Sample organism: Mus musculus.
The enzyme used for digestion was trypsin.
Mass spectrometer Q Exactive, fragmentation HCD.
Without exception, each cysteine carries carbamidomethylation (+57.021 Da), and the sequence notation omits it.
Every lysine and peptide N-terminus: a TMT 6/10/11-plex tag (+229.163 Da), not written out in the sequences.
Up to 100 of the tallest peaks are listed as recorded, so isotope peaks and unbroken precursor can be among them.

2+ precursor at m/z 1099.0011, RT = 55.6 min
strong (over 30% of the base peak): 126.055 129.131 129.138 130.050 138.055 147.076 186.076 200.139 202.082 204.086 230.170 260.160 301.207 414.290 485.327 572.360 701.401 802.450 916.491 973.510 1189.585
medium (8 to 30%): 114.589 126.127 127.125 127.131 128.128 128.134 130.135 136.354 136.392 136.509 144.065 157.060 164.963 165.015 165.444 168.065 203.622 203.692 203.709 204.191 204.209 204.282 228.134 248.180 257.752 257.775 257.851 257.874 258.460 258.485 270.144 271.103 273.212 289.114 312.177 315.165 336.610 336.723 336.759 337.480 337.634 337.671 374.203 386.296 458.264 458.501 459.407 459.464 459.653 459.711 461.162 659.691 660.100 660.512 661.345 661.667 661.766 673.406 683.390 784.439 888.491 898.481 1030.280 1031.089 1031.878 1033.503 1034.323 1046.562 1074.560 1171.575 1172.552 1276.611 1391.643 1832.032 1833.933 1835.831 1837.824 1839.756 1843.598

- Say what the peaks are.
  147.076: y1 +Q, 260.160: y2 +I, 374.203: y3 +N, 301.207: b1 +A, 414.290: b2 +L, 485.327: b3 +A, 572.360: b4 +S, 701.401: b5 +E, 802.450: b6 +T, 916.491: b7 +N, 973.510: b8 +G, 1074.560: b9 +T, 1189.585: b10 +D, 1276.611: b11 +S, 1391.643: b12 +N(deam), 683.390: b5-H2O, 784.439: b6-H2O, 898.481: b7-H2O, 1171.575: b10-H2O, 1172.552: b10-NH3, 273.212: a1, 386.296: a2, 673.406: a5, 888.491: a7, 1046.562: a9, 200.139: internal-NI-CO, 202.082: internal-SN, 228.134: internal-NI, 271.103: internal-SNS-H2O, 289.114: internal-SNS, 315.165: internal-SNI, 230.170: intact tag, 126.127: reporter ion, 127.125: reporter ion, 127.131: reporter ion, 128.128: reporter ion, 128.134: reporter ion, 129.131: reporter ion, 129.138: reporter ion, 130.135: reporter ion

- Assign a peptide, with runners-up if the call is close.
  ALASETNGTDSN(deam)GSNSSNIQ
How sure: secure, 99%